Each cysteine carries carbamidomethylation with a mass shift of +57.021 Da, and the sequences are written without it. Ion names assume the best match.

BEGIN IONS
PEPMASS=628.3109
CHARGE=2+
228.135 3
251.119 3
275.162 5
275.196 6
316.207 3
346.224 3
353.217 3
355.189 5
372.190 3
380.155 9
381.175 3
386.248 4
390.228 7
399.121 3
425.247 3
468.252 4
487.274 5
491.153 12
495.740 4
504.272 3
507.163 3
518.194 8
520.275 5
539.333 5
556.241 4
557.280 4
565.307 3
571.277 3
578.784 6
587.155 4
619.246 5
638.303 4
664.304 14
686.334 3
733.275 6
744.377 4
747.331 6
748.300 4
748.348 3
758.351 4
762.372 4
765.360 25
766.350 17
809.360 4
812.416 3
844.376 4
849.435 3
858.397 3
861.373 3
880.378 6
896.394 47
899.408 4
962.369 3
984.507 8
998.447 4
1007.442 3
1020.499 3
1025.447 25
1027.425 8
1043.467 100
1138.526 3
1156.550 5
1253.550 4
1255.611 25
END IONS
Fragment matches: y3 390.228, y4 504.272, y5 664.304, y6 765.360, y7 896.394, y8 1043.467, y9 1156.550, y9^2 578.784, y6-18 747.331, y8-18 1025.447, y9-18 1138.526, parent 1255.611, TCND internal 491.153
Suggested sequence: VIFMTCNDKK [very high]
Chemical formula: C54H90N14O16S2
Monoisotopic mass: 1254.6101 Da
Mass error: -2.2 ppm
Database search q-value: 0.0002
Order not fixed by the main ion series: D8-K10

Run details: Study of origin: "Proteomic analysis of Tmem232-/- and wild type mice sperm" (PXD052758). The biological source of the sample is Mus musculus. Recorded for this sample: material: sperm from caudal epididymis; time: 8 weeks old; multiplexed genotypes: Tmem232 knockout and wild type. The enzyme used for digestion was trypsin. Spectra from timsTOF Pro. Fragment peaks have been charge-reduced to 1+ wherever their charge could be determined.